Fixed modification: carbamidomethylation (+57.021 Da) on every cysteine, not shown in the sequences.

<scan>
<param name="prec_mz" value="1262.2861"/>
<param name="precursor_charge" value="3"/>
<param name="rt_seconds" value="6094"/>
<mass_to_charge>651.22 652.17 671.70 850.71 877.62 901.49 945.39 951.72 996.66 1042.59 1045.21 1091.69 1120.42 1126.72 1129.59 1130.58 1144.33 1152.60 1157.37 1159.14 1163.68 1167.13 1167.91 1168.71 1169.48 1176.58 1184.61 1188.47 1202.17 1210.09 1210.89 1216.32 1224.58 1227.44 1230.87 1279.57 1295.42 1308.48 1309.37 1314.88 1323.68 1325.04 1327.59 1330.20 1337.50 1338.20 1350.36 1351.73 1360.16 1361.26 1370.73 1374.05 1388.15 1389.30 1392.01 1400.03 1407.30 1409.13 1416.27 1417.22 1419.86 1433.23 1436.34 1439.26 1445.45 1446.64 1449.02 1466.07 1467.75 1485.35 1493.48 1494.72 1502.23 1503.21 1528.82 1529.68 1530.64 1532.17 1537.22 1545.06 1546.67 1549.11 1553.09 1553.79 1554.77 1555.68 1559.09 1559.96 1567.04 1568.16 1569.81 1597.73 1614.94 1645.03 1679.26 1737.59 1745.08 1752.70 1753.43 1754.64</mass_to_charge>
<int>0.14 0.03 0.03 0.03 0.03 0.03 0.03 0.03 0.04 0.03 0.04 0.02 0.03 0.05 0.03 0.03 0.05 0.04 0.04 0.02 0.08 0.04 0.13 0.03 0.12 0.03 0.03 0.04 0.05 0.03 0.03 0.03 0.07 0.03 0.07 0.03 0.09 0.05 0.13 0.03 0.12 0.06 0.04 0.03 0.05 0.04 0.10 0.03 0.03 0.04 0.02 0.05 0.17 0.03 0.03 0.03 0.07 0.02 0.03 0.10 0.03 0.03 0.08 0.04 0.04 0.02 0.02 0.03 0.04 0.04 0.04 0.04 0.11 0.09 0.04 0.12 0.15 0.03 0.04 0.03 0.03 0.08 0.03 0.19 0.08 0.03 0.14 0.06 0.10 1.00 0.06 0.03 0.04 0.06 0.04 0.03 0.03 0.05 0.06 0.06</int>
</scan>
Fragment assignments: 651.22 = y(6), 652.17 = y(6) isotope, 1126.72 = b(10), 1169.48 = y(12), 1350.36 = b(25)-18(2+), 1388.15 = b(26)(2+), 1502.23 = b(29)(2+), 1568.16 = b(30)(2+)
Proposed peptides:
#1 DIAKETARQLGMGTNIYNAERLGLTGGGN[+0.9840]MPGSEVY - 20%
#2 DIAKETARQLGMGTN[+0.9840]IYNAERLGLTGGGNMPGSEVY - 20%
#3 DIAKETARQLGMGTNIYNAER[+0.9840]LGLTGGGNMPGSEVY - 15%
#4 DIAKETARQLGMGTNIYN[+0.9840]AERLGLTGGGNMPGSEVY - 15%
#5 anything else - 30%
Localization is not certain.
Measured neutral mass: 3783.836 Da

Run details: In terms of species, the sample is from Schizosaccharomyces pombe OY26. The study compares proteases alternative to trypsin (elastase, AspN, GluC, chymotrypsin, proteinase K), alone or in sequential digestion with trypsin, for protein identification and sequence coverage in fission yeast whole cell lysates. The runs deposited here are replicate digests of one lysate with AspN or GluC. Recorded for this sample: strain: oy26; material: whole cell lysate; extract: in-gel digest with AspN. Digested with Asp-N. Spectra were recorded on LTQ Orbitrap Elite using CID fragmentation. MS2 resolution: low (0.5 m/z tolerance).